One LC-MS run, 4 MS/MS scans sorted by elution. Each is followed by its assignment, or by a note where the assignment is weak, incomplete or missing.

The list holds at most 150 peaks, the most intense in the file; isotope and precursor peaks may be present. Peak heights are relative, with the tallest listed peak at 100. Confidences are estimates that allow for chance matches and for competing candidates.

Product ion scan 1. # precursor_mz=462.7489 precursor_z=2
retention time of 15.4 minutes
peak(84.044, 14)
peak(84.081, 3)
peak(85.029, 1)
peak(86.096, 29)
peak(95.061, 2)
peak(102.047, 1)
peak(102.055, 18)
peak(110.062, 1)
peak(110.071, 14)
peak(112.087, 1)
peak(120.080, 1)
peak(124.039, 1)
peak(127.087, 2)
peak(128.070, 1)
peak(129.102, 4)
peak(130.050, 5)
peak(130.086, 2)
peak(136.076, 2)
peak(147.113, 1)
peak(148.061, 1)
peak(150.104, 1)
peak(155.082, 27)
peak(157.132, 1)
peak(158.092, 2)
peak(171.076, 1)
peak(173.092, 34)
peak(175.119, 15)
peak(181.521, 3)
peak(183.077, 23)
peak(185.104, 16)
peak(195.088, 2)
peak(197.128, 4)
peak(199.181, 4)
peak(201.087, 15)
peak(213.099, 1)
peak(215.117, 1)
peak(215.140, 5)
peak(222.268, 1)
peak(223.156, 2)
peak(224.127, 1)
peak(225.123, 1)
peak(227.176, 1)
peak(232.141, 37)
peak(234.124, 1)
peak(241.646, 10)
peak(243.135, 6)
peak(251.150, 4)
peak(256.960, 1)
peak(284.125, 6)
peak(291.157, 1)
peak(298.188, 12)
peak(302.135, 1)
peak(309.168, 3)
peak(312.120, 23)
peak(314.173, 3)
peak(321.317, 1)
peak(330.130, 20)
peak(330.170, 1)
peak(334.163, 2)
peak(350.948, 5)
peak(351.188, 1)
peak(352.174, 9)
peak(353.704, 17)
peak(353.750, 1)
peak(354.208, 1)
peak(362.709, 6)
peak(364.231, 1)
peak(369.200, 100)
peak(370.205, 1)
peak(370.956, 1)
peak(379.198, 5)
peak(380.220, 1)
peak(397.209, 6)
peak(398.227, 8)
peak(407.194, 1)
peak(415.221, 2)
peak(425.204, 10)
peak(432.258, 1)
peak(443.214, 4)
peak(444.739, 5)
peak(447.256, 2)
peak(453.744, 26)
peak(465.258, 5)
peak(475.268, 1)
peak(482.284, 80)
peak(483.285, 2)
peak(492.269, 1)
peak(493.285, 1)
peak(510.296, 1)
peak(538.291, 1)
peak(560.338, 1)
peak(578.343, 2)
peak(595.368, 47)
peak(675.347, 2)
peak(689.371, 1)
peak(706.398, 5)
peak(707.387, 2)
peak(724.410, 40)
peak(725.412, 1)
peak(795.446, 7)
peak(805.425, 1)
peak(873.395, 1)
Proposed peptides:
1. EAELIHGR: 99%
Labelled peaks: 84.04 = immonium E-H2O; 86.10 = immonium L/I; 102.06 = a1; 110.07 = immonium H; 112.09 = immonium R-NH3; 158.09 = y1-NH3; 173.09 = a2; 175.12 = y1; 183.08 = b2-H2O; 195.09 = internal HG; 199.18 = internal LI-CO; 201.09 = b2; 215.12 = y2-NH3; 215.14 = internal EL-CO; 223.16 = internal IH-CO; 225.12 = internal EL-H2O; 227.18 = internal LI; 232.14 = y2; 241.65 = y4^2+; 243.14 = internal EL; 251.15 = internal IH; 298.19 = y5^2+; 302.14 = a3; 312.12 = b3-H2O; 314.17 = internal AEL; 330.13 = b3; 351.19 = y3-H2O; 352.17 = y3-NH3; 353.70 = y6-H2O^2+; 354.21 = y6-H2O^2+ M+1; 362.71 = y6^2+; 369.20 = y3; 370.21 = y3 M+1; 398.23 = y7^2+; 415.22 = a4; 425.20 = b4-H2O; 443.21 = b4; 453.74 = precursor-H2O^2+; 465.26 = y4-NH3; 482.28 = y4; 483.29 = y4 M+1; 538.29 = b5-H2O; 578.34 = y5-NH3; 595.37 = y5; 675.35 = b6-H2O; 706.40 = y6-H2O; 707.39 = y6-NH3; 724.41 = y6; 725.41 = y6 M+1; 795.45 = y7

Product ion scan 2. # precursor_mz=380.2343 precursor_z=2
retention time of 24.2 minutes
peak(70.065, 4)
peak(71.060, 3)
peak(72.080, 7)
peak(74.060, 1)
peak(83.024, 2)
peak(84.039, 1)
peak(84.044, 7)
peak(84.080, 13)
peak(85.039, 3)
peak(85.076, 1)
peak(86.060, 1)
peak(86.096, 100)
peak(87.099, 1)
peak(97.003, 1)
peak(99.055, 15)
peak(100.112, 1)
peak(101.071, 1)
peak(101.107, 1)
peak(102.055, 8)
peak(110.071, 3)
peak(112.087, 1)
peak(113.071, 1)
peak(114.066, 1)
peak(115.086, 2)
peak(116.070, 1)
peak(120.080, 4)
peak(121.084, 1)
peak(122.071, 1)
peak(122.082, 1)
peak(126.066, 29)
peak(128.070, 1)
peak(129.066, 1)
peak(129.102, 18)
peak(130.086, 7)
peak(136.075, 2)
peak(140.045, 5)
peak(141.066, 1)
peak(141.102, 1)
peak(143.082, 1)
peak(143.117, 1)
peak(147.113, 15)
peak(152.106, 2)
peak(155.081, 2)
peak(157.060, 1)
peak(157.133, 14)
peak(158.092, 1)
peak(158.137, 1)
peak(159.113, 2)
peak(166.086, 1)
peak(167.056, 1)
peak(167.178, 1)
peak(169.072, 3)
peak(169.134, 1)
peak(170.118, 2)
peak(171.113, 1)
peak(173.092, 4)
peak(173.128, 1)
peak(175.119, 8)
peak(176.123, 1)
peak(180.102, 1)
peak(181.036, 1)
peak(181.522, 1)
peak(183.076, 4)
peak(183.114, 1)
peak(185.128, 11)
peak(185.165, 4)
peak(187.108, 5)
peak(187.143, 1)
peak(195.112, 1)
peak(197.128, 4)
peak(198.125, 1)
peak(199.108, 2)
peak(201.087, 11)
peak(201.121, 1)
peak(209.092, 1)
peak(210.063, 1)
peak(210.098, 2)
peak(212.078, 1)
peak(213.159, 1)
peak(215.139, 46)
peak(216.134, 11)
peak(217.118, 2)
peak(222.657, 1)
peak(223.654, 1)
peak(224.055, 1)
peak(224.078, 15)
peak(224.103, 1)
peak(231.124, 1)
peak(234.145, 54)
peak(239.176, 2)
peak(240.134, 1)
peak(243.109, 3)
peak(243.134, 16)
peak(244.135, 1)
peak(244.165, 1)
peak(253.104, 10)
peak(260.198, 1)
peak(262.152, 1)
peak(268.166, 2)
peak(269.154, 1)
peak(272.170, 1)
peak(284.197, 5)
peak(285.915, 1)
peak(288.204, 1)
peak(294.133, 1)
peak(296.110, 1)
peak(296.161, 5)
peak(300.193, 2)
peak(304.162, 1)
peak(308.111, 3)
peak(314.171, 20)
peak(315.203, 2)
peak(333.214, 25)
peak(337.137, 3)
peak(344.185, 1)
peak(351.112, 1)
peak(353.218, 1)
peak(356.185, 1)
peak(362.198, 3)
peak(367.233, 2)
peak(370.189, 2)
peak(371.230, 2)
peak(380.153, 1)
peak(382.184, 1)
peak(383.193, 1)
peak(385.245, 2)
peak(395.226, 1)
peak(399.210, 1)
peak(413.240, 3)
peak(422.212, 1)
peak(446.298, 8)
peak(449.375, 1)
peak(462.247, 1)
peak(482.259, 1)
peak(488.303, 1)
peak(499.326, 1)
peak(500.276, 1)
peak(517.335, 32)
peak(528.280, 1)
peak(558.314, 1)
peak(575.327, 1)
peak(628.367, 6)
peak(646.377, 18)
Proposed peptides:
1. LEALVSK: 99%
Labelled peaks: 72.08 = immonium V; 84.04 = immonium E-H2O; 84.08 = immonium K-NH3; 86.10 = immonium L/I; 87.10 = immonium L/I M+1; 101.11 = immonium K; 102.06 = immonium E; 129.10 = y1-H2O; 130.09 = y1-NH3; 147.11 = y1; 157.13 = internal AL-CO; 158.14 = internal AL-CO M+1; 159.11 = internal VS-CO; 173.09 = internal EA-CO; 183.08 = internal EA-H2O; 185.13 = internal AL; 185.17 = internal LV-CO; 187.11 = internal VS; 201.09 = internal EA; 213.16 = internal LV; 215.14 = a2; 216.13 = y2-H2O; 217.12 = y2-NH3; 223.65 = y4^2+; 234.15 = y2; 243.13 = b2; 244.14 = b2 M+1; 284.20 = internal ALV; 296.16 = b3-H2O; 300.19 = internal LVS; 314.17 = b3; 315.20 = y3-H2O; 333.21 = y3; 371.23 = precursor-H2O^2+; 413.24 = internal EALV; 446.30 = y4; 499.33 = y5-H2O; 517.34 = y5; 628.37 = y6-H2O; 646.38 = y6

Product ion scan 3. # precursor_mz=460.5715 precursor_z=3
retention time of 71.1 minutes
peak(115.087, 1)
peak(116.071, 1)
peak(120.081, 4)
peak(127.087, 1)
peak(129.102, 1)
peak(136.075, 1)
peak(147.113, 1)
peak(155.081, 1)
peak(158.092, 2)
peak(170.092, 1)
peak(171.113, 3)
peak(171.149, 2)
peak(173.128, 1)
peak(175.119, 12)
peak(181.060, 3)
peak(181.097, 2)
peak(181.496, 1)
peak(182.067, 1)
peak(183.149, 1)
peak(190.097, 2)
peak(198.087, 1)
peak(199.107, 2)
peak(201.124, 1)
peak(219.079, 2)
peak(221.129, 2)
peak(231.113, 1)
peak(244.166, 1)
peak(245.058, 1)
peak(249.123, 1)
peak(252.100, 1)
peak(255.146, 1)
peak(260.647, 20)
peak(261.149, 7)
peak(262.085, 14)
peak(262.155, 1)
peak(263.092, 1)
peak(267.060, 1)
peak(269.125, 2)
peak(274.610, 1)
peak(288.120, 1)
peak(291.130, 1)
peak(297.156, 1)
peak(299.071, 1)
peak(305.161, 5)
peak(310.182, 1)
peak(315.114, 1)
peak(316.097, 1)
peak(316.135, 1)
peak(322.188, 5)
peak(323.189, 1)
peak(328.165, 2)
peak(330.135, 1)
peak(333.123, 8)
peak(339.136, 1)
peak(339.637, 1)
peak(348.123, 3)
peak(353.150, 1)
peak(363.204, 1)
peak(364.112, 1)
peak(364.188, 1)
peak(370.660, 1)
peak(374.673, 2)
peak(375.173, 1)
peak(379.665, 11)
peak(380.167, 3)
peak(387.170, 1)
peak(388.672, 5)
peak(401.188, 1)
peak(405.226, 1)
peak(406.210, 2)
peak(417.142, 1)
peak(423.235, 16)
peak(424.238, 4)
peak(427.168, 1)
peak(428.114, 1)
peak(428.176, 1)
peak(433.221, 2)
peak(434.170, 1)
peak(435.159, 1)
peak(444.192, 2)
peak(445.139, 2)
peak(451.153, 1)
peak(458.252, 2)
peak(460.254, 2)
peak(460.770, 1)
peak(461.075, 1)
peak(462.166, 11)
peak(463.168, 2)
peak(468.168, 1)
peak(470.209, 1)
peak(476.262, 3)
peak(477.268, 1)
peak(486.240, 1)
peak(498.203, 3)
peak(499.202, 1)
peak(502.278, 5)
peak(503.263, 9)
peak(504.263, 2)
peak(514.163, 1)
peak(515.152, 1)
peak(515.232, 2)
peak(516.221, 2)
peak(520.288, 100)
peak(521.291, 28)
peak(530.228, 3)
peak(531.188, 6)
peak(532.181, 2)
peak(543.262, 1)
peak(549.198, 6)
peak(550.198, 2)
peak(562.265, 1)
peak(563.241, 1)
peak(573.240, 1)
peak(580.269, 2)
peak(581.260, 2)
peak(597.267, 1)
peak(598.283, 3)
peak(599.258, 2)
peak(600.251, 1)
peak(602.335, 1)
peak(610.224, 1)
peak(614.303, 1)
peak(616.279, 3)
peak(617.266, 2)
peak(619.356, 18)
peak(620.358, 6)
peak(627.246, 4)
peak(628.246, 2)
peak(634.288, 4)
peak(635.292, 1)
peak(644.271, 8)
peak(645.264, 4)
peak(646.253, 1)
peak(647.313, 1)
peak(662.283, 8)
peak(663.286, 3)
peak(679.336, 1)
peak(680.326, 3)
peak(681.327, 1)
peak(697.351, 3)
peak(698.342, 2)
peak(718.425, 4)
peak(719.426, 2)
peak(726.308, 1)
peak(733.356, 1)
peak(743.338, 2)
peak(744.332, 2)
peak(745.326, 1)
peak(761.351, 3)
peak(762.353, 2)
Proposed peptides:
1. NM[Oxidation]AESLVVPTFR: 99%
Labelled peaks: 120.08 = immonium F; 158.09 = y1-NH3; 171.11 = internal PT-CO; 173.13 = internal SL-CO; 175.12 = y1; 181.10 = internal PT-H2O; 198.09 = b2-CH4SO; 199.11 = internal PT; 201.12 = internal SL; 219.08 = internal M[Oxidation]A; 221.13 = internal TF-CO; 231.11 = internal TF-H2O; 245.06 = b2-NH3; 249.12 = internal TF; 260.65 = y4^2+; 261.15 = y4^2+ M+1; 262.09 = b2; 269.13 = b3-CH4SO; 288.12 = internal AES; 305.16 = y2-NH3; 310.18 = y5^2+; 315.11 = b3-H2O; 316.10 = b3-NH3; 322.19 = y2; 323.19 = y2 M+1; 333.12 = b3; 348.12 = internal M[Oxidation]AE; 405.23 = y3-H2O; 406.21 = y3-NH3; 423.24 = y3; 424.24 = y3 M+1; 445.14 = b4-NH3; 502.28 = y4-H2O; 503.26 = y4-NH3; 504.26 = y4-NH3 M+1; 520.29 = y4; 521.29 = y4 M+1; 531.19 = b5-H2O; 549.20 = b5; 550.20 = b5 M+1; 598.28 = b6-CH4SO; 602.34 = y5-NH3; 619.36 = y5; 620.36 = y5 M+1; 634.29 = a6; 635.29 = a6 M+1; 644.27 = b6-H2O; 662.28 = b6; 663.29 = b6 M+1; 697.35 = b7-CH4SO; 718.43 = y6; 719.43 = y6 M+1; 733.36 = a7; 743.34 = b7-H2O; 761.35 = b7; 762.35 = b7 M+1

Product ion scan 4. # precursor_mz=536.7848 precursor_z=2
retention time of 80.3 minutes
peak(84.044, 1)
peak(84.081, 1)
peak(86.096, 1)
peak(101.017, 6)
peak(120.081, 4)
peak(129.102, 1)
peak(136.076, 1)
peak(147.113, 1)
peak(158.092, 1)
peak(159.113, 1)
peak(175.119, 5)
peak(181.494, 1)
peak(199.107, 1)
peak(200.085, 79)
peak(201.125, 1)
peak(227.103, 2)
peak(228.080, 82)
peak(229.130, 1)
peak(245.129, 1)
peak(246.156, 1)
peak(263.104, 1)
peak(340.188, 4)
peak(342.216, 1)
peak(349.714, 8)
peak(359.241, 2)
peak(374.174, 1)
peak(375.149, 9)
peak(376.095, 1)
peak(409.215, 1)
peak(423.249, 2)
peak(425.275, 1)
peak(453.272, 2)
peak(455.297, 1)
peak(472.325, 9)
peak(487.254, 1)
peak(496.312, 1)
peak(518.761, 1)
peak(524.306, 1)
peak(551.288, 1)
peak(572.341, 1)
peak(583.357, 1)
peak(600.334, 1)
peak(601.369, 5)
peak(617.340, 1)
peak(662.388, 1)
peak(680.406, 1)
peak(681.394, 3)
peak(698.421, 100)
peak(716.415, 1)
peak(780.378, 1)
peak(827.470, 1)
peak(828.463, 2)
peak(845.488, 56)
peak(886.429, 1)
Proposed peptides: no confident match

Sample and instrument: Sample from Lathyrus oleraceus. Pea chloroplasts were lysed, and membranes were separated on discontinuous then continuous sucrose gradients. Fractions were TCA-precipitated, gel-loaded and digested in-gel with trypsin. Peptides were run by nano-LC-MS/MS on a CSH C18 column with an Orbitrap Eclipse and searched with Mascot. Sample conditions: material: chloroplast membrane fraction; extract: sucrose gradient membrane fraction, in-gel tryptic digest. Proteins were subjected to digestion with trypsin. These spectra were measured on Orbitrap Eclipse.